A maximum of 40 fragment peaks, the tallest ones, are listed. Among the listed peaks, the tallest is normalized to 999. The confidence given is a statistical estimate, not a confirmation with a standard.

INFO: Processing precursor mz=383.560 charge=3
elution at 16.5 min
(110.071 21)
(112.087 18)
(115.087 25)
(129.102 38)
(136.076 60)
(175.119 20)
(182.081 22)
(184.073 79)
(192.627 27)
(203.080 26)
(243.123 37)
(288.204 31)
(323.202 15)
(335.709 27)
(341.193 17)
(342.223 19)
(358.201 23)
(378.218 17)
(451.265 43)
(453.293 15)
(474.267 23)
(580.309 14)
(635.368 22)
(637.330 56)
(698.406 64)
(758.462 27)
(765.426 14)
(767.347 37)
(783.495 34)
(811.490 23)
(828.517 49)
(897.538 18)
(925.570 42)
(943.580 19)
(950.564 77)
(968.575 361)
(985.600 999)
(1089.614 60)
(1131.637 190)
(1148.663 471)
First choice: ARRKGELRY, 90%
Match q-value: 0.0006
Observed mass: 1147.658 Da
Labelled peaks:
(110.071 21) (?)
(112.087 18) (R-NH3 immonium)
(115.087 25) (?)
(129.102 38) (?)
(136.076 60) (Y immonium)
(175.119 20) (?)
(182.081 22) (y1+)
(184.073 79) (?)
(192.627 27) (b3++)
(203.080 26) (?)
(243.123 37) (?)
(288.204 31) (?)
(323.202 15) (?)
(335.709 27) (?)
(341.193 17) (b6-NH3++)
(342.223 19) (?)
(358.201 23) (?)
(378.218 17) (?)
(451.265 43) (y3+)
(453.293 15) (?)
(474.267 23) (?)
(580.309 14) (y4+)
(635.368 22) (?)
(637.330 56) (y5+)
(698.406 64) (b6+)
(758.462 27) (?)
(765.426 14) (y6+)
(767.347 37) (?)
(783.495 34) (a7+)
(811.490 23) (b7+)
(828.517 49) (?)
(897.538 18) (?)
(925.570 42) (?)
(943.580 19) (?)
(950.564 77) (b8-NH3+)
(968.575 361) (?)
(985.600 999) (?)
(1089.614 60) (?)
(1131.637 190) (?)
(1148.663 471) (prec+)

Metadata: The sample comes from Homo sapiens. Experimental condition: material: lung tumor tissue; clinical group: non-small cell lung carcinoma; extract: MHC class I immunoprecipitation (W6/32), eluted peptides. Proteolytic digestion was not part of the sample preparation. Instrument used: orbitrap.